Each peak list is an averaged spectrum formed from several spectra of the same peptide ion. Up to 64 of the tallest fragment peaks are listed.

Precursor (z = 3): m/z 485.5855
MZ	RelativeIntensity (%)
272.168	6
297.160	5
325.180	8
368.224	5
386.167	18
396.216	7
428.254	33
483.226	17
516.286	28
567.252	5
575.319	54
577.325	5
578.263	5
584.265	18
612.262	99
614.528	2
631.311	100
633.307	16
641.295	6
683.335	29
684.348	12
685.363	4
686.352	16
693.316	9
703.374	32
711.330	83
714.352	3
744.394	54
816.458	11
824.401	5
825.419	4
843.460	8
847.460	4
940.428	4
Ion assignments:
y2+ +PR 272.17
y4+ +ML 516.29
y5+ +D 631.31
y6+ +I 744.39
y7+ +V 843.46
b3+ +RND 386.17
b4+ +P 483.23
b5+ +E 612.26
b6+ +V 711.33
y3-NH3+ 368.22
y11-NH3++ 641.30
b6-H2O+ 693.32
a5+ 584.27
a6+ 683.34
a6+ isotope 684.35
a6+ 2nd isotope 685.36
Suggested sequence: RNDPEVIDMLPR (almost certain, 99%)
Formula: C61H103N19O20S
Explained intensity: 69%
Bond coverage: 7 of 11
Residues whose order the peaks leave open: R1-D3, M9-L10, P11-R12

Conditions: Derived from Zea mays. Fragmentation method: CID.